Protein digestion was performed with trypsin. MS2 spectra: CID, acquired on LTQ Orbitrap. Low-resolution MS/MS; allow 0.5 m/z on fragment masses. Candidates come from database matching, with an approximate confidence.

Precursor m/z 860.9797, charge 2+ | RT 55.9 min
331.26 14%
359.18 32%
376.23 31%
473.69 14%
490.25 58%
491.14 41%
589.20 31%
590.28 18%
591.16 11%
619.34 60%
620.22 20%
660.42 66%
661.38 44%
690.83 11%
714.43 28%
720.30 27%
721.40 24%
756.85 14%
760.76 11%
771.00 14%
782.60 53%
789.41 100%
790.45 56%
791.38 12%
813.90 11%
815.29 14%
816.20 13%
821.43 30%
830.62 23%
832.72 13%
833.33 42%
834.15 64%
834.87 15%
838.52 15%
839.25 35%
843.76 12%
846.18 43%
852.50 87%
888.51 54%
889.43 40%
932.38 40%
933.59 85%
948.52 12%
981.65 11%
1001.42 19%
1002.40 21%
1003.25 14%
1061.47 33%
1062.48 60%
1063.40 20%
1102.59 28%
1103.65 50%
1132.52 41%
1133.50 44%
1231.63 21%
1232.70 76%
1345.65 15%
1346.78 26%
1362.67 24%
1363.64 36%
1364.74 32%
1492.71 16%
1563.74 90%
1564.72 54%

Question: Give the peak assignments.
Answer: 376.23 (y1), 589.20 (y3), 660.42 (y4), 789.41 (y5), 888.51 (y6), 1001.42 (y7), 1102.59 (y8), 1362.67 (y10), 359.18 (b1), 619.34 (b3), 720.30 (b4), 833.33 (b5), 932.38 (b6), 1061.47 (b7), 1132.52 (b8), 1345.65 (b10), 815.29 (b5-18), 331.26 (a1), 490.25 (y2 or b2), 1231.63 (y9 or b9), 620.22 (b3+i), 790.45 (y5+i)

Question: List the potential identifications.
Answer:
#1 (tmt)-EMETLVEAVNK(tmt): 0.99

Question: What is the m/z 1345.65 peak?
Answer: m/z 1345.65 = b10; the first 10 residues (EMETLVEAVN), charge 1+.